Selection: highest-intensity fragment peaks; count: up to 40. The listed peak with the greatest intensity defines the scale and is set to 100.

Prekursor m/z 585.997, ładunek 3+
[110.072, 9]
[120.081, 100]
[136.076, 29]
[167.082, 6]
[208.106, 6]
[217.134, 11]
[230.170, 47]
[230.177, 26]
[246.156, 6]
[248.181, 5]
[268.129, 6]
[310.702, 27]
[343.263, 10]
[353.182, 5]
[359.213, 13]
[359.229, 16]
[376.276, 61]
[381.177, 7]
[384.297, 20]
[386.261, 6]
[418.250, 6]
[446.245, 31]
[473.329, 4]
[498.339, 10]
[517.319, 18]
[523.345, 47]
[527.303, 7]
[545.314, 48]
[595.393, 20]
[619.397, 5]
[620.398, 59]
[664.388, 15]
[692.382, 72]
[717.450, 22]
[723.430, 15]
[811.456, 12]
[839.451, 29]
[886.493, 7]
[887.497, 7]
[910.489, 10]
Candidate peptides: {"[TMT6plex]-ESVFFAEPPFK[TMT6plex]": "99%"}
Molecular formula: C80[13C]8H128N14[15N]2O21
Intensity explained: 75%
Bond coverage: 10 of 10
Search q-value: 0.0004
Protein: Ankycorbin (RAI14, Q9P0K7)
Location: 303-313
Assigned peaks: 120.081 -> Imm-F; 230.170 -> intact tag; 310.702 -> y3^2+; 359.213 -> b1; 359.229 -> y4^2+; 376.276 -> y1; 418.250 -> a2; 446.245 -> b2; 517.319 -> a3; 523.345 -> y2; 527.303 -> b3-H2O; 545.314 -> b3; 620.398 -> y3; 664.388 -> a4; 692.382 -> b4; 717.450 -> y4; 811.456 -> a5; 839.451 -> b5; 910.489 -> b6

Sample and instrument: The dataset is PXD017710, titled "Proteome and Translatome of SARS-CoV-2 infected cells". Species sampled: Homo sapiens. Proteins were cut into peptides with trypsin. The spectra come from Q Exactive HF, and fragmentation was by HCD.